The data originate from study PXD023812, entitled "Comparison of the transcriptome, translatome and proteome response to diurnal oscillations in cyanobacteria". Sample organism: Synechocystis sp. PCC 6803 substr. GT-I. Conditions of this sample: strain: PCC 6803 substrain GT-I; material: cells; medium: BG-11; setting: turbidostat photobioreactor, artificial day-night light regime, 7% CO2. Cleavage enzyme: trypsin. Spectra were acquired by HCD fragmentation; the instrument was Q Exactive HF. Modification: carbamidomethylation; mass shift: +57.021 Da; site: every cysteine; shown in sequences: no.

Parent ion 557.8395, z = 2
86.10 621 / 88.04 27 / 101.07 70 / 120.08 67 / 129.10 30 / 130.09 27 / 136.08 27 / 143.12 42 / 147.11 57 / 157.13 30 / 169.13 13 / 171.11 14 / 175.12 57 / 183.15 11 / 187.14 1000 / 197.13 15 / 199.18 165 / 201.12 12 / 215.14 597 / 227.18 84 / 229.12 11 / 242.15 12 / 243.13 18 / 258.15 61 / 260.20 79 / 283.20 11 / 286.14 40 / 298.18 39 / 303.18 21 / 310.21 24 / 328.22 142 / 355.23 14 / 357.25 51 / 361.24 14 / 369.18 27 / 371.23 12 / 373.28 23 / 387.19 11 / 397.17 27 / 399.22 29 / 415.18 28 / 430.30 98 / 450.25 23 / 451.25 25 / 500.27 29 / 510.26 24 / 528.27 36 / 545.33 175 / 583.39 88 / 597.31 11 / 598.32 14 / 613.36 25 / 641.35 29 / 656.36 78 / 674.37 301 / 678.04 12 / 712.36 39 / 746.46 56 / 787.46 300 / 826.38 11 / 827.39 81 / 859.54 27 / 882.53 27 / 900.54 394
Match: TLLIEN(+0.98)GILK, 0.99
Chemical formula: C51H91N11O16; Mass error: -0.1 ppm; Explained intensity: 79%; Bond coverage: 8 of 9; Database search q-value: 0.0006; Protein: Metalloprotease slr1322 (slr1322, P74002); Location: 333-342; Species: Synechocystis sp.; Stretches of unproven order: T1-L2
Ions assigned: 187.14 = a2, 86.10 = imm(L/I), 215.14 = b2, 900.54 = y8, 674.37 = y6, 787.46 = y7, 545.33 = y5, 199.18 = int. LL-CO, 328.22 = b3, 430.30 = y4, 227.18 = int. LL, 260.20 = y2, 656.36 = y6-H2O, 147.11 = y1, 143.12 = int. GI-CO, 286.14 = int. N(+0.98)GI, 129.10 = y1-H2O, 399.22 = int. N(+0.98)GIL, 415.18 = int. IEN(+0.98)G, 882.53 = y8-H2O, 130.09 = y1-NH3, 310.21 = b3-H2O, 373.28 = y3, 243.13 = int. IE, 197.13 = b2-H2O, 171.11 = int. GI